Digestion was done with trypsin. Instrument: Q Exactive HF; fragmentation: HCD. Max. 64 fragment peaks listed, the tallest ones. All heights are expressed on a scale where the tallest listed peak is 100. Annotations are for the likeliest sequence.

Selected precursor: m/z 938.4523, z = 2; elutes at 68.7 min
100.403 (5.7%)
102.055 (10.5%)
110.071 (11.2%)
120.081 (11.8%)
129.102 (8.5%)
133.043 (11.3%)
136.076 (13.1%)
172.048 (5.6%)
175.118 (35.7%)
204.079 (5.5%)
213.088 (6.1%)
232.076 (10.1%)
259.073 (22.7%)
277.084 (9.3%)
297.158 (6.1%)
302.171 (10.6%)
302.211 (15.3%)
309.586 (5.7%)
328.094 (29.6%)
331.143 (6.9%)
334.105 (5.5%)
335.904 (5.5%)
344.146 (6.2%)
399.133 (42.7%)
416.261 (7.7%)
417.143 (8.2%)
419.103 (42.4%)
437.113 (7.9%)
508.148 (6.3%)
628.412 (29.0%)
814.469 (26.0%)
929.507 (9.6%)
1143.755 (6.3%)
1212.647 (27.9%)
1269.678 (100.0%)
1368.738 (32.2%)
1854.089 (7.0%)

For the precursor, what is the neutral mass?
1874.890 Da, which is the difference m/z − 1.00728 multiplied by 2.

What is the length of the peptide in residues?
Peptide length = 17 residues.

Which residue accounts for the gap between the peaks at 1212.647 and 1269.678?
The spacing comes out at 57.031. That corresponds to glycine (G), residue mass 57.021.

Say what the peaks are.
102.06 a1, 133.04 imm. C(cam), 175.12 y1, 204.08 int. C[Carbamidomethyl]A-CO, 213.09 b2-CH4SO, 232.08 int. C[Carbamidomethyl]A, 259.07 b2-H2O, 277.08 b2, 331.14 int. C[Carbamidomethyl]AV, 416.26 y3, 419.10 b3-H2O, 437.11 b3, 508.15 b4, 628.41 y5, 814.47 y7, 929.51 y8, 1212.65 y11, 1269.68 y12, 1368.74 y13

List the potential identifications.
EM[Oxidation]C[Carbamidomethyl]AVGPSVDADLVQLR [0.99]

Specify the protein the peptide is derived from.
Serine hydroxymethyltransferase (PTTT1_LOCUS3759, A0A8J9SY72), residues 323 to 339.

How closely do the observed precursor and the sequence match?
Computed m/z 938.4506, giving +1.8 ppm error.

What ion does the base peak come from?
The ion observed at m/z 1269.678 is y12. It represents the last 12 residues (GPSVDADLVQLR), charge 1+.

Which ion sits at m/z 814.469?
Peak at m/z 814.469, assigned y7: the last 7 residues (ADLVQLR), charge 1+.